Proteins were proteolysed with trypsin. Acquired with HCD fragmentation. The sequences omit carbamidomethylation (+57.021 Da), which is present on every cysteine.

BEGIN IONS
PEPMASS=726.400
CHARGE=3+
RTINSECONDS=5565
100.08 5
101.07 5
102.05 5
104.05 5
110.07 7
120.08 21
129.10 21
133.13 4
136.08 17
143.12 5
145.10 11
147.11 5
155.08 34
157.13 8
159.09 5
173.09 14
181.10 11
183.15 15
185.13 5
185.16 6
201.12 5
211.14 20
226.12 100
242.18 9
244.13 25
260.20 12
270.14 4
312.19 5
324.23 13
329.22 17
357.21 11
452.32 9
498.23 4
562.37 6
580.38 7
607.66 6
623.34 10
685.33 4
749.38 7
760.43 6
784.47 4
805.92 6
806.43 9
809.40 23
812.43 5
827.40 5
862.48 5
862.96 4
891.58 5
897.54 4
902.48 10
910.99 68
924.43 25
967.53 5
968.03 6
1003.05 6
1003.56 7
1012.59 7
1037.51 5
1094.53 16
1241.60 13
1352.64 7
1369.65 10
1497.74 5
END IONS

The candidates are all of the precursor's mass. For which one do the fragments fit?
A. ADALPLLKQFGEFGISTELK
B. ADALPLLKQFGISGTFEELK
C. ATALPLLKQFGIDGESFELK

Answer: C

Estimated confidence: very strong, 99%
Fragment annotation: 226.12 (b3-H2O), 910.99 (y16++), 155.08 (b2-H2O), 924.43 (y8), 244.13 (b3), 809.40 (y7), 129.10 (y1-H2O), 120.08 (imm F), 211.14 (int LP), 329.22 (a4), 1094.53 (y10), 183.15 (int LP-CO), 173.09 (b2), 324.23 (int LPL), 1241.60 (y11), 260.20 (y2), 357.21 (b4), 145.10 (a2), 623.34 (y5), 1369.65 (y12), 902.48 (y16-NH3++), 242.18 (y2-H2O), 806.43 (y14++ M+1), 452.32 (int PLLK), 157.13 (int AL-CO), 749.38 (y13++), 580.38 (int PLLKQ), 1352.64 (y12-NH3), 805.92 (y14++), 968.03 (y17++ M+1), 1003.05 (y18++), 102.05 (imm E), 147.11 (y1), 1497.74 (y13), 185.13 (int AL), 812.43 (b16-H2O++), 101.07 (imm Q), 1037.51 (y9), 967.53 (y17++), 685.33 (y12++)